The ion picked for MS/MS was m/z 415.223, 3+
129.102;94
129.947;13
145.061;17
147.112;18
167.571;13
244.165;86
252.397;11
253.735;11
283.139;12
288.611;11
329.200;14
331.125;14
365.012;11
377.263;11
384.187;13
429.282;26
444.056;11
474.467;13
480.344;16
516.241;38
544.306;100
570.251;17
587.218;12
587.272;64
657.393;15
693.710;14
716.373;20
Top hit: KQSGDALDGKPK, probability 99%
Modified residues: none
Calculated monoisotopic mass: 1242.6568 Da
Explained intensity: 74%
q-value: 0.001
Precursor neutral mass: 1242.647 Da
Peaks accounted for: 129.102 is y(1)-H2O, 145.061 is int. SG, 147.112 is y(1), 244.165 is y(2), 329.200 is y(6)²⁺, 331.125 is int. SGDA, 384.187 is b(4)-NH3, 429.282 is y(4), 516.241 is b(5), 544.306 is y(5), 570.251 is b(6)-NH3, 587.272 is b(6), 657.393 is y(6)

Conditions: The biological source of the sample is Marchantia polymorpha. Digestion: trypsin. Fragmentation by HCD; spectra measured on Orbitrap Exploris 480.